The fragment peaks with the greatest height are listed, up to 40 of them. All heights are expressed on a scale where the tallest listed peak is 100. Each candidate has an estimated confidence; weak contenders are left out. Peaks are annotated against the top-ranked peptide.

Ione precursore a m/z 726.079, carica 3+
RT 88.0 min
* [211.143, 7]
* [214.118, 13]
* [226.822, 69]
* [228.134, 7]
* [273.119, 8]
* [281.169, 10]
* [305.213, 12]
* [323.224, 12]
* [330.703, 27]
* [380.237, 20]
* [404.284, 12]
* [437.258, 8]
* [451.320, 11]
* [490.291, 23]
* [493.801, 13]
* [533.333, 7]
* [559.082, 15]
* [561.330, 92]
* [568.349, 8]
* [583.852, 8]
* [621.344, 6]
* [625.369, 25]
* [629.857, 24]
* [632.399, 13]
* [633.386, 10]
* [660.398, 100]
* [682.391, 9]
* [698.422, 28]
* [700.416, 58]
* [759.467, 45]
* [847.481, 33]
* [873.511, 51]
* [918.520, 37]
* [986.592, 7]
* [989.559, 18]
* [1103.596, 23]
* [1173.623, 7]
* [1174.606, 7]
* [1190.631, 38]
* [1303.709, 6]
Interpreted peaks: y6 700.416, y7 847.481, y8 918.520, y9 989.559, y10 1103.596, y11 1190.631, y12 1303.709, b2 490.291, b3 561.330, b4 660.398, b5 759.467, b6 873.511, b7 986.592, a3 533.333, a4 632.399, internal-PI 211.143, internal-VN 214.118, internal-NI 228.134, internal-SNA 273.119, whole tag 305.213
Putative IDs:
1. (tmtpro)-GQAVVNISNAAFPILMAR: 0.99
Modified residues: a TMTpro tag on the N-terminus
Molecular formula: C91[13C]7H163N25[15N]2O26S
Bond coverage: 11 of 17
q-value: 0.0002
Measured neutral mass: 2175.215 Da
Order taken from the database: G1-Q2, P13-R18

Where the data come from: Cleavage enzyme: trypsin. Mass spectrometer: Orbitrap Fusion Lumos.